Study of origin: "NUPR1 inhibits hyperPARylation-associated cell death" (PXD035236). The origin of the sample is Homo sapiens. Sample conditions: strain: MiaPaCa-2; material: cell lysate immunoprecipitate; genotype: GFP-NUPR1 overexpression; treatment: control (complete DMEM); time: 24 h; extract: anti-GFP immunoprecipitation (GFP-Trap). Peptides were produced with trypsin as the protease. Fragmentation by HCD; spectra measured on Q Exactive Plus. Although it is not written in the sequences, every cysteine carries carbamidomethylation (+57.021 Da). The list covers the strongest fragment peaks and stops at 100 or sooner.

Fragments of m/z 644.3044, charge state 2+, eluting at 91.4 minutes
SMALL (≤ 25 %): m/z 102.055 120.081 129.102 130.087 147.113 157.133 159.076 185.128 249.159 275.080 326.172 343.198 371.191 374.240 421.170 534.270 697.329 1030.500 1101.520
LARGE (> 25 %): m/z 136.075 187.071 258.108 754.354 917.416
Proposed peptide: GEALYGYCNLK, 99%
Chemical formula: C57H86N14O18S; Monoisotopic mass: 1286.5965 Da; Error: -1.8 ppm; Explained intensity: 81%; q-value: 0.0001; Source protein: Zinc finger CCCH-type antiviral protein 1-like (ZC3HAV1L, Q96H79); Location: 175-185; Neutral mass: 1286.594 Da
Marked peaks:
147.11,y1+
374.24,y3+
534.27,y4+
697.33,y5+
917.42,y7+
1030.50,y8+
187.07,b2+
258.11,b3+
371.19,b4+
129.10,y1-H2O+
130.09,y1-NH3+
159.08,a2+
343.20,a4+
157.13,internal AL-CO
185.13,internal AL
275.08,internal CN
102.06,imm. E
136.08,imm. Y